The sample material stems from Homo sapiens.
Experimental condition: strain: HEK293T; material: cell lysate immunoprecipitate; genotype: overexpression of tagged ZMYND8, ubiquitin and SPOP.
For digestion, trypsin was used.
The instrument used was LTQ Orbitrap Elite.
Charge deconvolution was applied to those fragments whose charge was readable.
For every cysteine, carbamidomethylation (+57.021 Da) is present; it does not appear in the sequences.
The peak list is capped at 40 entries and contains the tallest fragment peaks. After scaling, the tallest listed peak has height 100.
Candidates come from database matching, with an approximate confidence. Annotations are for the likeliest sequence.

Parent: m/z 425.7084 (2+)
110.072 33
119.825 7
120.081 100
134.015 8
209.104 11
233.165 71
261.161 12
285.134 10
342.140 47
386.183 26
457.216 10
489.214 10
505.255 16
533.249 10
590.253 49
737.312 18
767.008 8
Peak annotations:
- 342.140: y3
- 489.214: y4
- 590.253: y5
- 737.312: y6
- 261.161: b2
- 233.165: a2
- 209.104: int HA
- 285.134: int FH
- 386.183: int TFH
- 457.216: int TFHA
- 533.249: int FTFH
- 110.072: Imm-H
- 120.081: Imm-F
First choice: LFTFHAD (very strong)
Elemental formula: C41H55N9O11
Calculated mass: 849.4021 Da
Precursor error: +0.2 ppm
Share of listed intensity explained: 91%
Cleavages seen: 4 of 6
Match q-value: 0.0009
Peptide ends: one end was not made by the enzyme
Order not shown by the fragments: H5-D7